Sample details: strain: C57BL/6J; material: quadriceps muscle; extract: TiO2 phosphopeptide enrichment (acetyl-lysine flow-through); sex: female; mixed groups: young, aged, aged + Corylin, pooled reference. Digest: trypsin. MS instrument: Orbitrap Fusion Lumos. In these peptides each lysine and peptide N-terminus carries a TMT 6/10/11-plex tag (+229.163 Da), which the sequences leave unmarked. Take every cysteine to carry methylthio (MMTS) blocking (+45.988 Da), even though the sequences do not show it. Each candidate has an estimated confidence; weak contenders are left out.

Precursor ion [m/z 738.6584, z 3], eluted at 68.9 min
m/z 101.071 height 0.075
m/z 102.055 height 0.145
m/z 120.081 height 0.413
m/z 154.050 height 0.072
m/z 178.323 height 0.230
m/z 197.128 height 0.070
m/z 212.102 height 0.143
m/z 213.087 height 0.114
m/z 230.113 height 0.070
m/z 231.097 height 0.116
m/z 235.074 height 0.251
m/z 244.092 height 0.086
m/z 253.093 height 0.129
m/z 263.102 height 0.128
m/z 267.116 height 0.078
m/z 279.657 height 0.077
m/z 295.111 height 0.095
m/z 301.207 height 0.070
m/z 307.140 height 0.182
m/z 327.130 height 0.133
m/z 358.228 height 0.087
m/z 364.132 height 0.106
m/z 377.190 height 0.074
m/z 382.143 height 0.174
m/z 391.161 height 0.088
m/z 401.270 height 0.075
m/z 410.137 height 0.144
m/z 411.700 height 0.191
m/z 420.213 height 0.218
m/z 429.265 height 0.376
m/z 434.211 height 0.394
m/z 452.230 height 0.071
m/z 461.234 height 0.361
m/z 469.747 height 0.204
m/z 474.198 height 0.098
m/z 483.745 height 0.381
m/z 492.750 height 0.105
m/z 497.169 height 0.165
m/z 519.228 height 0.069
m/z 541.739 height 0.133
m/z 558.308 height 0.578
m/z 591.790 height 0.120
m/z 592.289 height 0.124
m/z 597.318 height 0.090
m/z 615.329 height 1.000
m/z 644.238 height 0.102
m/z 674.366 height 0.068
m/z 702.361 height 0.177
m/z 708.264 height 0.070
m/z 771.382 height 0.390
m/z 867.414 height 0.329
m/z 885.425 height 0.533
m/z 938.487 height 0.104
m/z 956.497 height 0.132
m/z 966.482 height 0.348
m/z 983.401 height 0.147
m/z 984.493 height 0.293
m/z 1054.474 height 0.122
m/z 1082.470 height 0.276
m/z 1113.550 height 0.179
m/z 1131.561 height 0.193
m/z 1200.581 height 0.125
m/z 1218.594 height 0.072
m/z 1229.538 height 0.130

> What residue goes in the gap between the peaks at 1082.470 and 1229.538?
The peaks are 147.068 apart, matching phenylalanine (F) with residue mass 147.068.

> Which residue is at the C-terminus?
L/I, that is, leucine or isoleucine.

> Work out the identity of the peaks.
301.207 → b1
358.228 → b2
429.265 → b3
558.308 → b4
615.329 → b5
702.361 → b6
983.401 → b8
1082.470 → b9
1229.538 → b10
597.318 → b5-H2O
771.382 → b7-H3PO4
885.425 → b8-H3PO4
984.493 → b9-H3PO4
1131.561 → b10-H3PO4
1218.594 → b11-H3PO4
401.270 → a3
674.366 → a6
1054.474 → a9
212.102 → int. QT-H2O
230.113 → int. QT
235.074 → int. SM(+15.99)
244.092 → int. DQ
263.102 → int. FD
267.116 → int. M(+15.99)F-CO
295.111 → int. M(+15.99)F
364.132 → int. FSM(+15.99)-H2O
382.143 → int. FSM(+15.99)
391.161 → int. FDQ
410.137 → int. M(+15.99)FD
497.169 → int. SM(+15.99)FD
101.071 → imm(Q)
102.055 → imm(E)
120.081 → imm(F)

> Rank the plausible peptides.
AGAEGSS(+79.97)NVFSM(+15.99)FDQTQI (0.95)

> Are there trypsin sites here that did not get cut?
Count: 0.

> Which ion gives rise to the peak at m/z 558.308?
m/z 558.308 is due to b4, that is, the first 4 residues (AGAE), charge 1+.

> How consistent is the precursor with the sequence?
From the calculated m/z, 738.6590, an error of -0.8 ppm follows.